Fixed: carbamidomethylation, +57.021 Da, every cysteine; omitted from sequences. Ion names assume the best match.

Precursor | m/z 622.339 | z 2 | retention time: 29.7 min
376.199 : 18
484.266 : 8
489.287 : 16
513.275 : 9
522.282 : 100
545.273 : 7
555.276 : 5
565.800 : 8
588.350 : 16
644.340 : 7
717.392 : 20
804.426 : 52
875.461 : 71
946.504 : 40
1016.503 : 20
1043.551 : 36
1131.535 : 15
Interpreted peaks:
376.199 → y4
489.287 → y5
513.275 → y11-H2O^2+
522.282 → y11^2+
565.800 → y12^2+
588.350 → y6
717.392 → y7
804.426 → y8
875.461 → y9
946.504 → y10
1043.551 → y11
Proposed sequence: LSPAASEVLGSGR
Estimated probability: 99%
Elemental formula: C52H90N16O19; Theoretical neutral mass: 1242.6568 Da; Matched intensity: 86%; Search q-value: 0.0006
Apparently also in the isolation window: IDGSDIVSEGPR, charge 2, m/z 622.81; its peaks: y5 545.273, y6 644.340, y10 1016.503, y11 1131.535

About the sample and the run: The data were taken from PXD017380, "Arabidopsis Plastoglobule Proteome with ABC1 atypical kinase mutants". The biological source of the sample is Arabidopsis thaliana. Recorded for this sample: strain: Col-0; time: 2.5 weeks growth; medium: soil, 16 hour photoperiod. Protein digestion was performed with trypsin. Analysis was carried out on Q Exactive.